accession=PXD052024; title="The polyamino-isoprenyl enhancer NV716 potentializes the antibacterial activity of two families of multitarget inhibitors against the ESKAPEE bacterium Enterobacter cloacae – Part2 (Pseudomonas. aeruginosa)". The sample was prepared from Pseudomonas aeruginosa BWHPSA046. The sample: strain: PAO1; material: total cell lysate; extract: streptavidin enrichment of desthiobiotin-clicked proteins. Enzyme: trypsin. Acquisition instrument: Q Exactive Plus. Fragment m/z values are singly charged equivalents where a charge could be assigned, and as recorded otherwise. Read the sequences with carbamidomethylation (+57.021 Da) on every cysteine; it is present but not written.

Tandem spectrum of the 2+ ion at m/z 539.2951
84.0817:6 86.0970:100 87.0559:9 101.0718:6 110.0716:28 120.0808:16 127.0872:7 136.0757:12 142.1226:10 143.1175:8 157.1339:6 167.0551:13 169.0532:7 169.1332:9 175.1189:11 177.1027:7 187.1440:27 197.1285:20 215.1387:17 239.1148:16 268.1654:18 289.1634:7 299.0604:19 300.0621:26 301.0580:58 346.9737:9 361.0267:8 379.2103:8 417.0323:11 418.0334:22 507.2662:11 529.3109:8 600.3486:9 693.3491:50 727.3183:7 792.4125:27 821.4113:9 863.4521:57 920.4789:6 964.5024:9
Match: LTAVWQGFR, probability 0.99
Mods: none
Precursor mass error: -1.0 ppm
Backbone bonds with an ion: 7 of 8
Neutral mass: 1076.576 Da
Residues the ladder does not order: G7-F8
Marked peaks: 86.0970 -> Imm-L/I, 101.0718 -> Imm-Q, 120.0808 -> Imm-F, 175.1189 -> y1, 187.1440 -> a2, 197.1285 -> b2-H2O, 215.1387 -> b2, 268.1654 -> b3-H2O, 379.2103 -> y3, 507.2662 -> y4, 693.3491 -> y5, 792.4125 -> y6, 863.4521 -> y7, 964.5024 -> y8